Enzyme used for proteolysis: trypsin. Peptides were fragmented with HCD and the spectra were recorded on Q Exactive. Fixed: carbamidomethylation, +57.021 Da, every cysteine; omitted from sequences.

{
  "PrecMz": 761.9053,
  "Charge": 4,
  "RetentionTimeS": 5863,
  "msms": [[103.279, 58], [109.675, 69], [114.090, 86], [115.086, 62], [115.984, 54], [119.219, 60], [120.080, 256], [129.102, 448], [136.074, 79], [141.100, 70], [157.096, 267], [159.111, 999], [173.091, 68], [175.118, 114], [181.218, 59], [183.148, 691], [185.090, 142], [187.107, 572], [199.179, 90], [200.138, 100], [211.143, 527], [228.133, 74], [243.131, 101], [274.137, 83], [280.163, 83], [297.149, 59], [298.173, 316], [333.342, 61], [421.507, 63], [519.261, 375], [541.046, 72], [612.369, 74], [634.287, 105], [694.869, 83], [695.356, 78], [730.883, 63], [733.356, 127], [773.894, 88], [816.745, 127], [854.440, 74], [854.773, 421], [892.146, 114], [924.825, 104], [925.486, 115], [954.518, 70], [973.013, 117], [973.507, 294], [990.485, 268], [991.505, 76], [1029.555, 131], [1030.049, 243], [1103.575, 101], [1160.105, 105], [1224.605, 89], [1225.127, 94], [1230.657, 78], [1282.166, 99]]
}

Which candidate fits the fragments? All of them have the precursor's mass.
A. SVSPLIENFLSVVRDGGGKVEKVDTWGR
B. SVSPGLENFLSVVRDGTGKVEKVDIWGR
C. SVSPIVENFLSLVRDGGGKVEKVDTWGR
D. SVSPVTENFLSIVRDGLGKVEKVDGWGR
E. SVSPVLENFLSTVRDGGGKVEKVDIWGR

Option A. Matching the b and y ions to the spectrum gives 14 for A, 5 for B, 11 for C, 5 for D and 5 for E.

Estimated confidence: 99%
Peak labels:
- 120.080: imm(F)
- 159.111: a2
- 175.118: y1
- 187.107: b2
- 274.137: b3
- 280.163: int. SPL-H2O
- 298.173: int. SPL
- 519.261: y4
- 634.287: y5
- 694.869: y13²⁺
- 733.356: y6
- 816.745: y22³⁺
- 854.440: y23³⁺
- 892.146: y24³⁺
- 973.013: y18²⁺
- 990.485: y8
- 1029.555: y19²⁺
- 1030.049: y19²⁺ isotope
- 1160.105: y21²⁺
- 1224.605: y22²⁺